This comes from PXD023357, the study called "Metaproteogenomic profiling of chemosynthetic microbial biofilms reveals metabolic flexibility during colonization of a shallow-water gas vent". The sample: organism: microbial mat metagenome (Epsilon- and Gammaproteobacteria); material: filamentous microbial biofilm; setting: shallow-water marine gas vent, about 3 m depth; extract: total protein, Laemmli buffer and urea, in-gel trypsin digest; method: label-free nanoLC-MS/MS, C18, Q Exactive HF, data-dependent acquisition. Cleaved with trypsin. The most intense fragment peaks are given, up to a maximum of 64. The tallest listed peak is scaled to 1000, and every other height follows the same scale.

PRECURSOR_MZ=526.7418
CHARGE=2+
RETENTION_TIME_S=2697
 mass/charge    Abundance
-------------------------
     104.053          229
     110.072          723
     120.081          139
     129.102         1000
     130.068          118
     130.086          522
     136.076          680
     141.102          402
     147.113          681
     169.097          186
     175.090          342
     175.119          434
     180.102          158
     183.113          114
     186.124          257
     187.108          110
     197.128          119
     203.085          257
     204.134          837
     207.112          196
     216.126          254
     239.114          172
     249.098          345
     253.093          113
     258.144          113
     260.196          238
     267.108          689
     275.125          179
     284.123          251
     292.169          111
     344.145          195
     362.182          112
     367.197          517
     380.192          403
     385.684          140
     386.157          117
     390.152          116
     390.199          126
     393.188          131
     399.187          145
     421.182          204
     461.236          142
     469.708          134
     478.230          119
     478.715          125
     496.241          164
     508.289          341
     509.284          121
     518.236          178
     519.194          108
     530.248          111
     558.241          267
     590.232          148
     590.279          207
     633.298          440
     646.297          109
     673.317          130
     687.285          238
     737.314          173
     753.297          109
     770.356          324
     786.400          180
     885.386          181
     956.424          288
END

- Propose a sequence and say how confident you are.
  MALM(+15.99)EAGEGK
Probability: 99%

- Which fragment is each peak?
  104.053,immonium M
129.102,y1-H2O
130.086,y1-NH3
147.113,y1
175.090,a2
186.124,y2-H2O
187.108,y2-NH3
203.085,b2
204.134,y2
390.199,y4
461.236,y5
590.279,y6
673.317,y7-CH4SO
737.314,y7
786.400,y8-CH4SO

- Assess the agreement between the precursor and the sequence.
  The computed m/z is 526.7412; the error is therefore +1.2 ppm.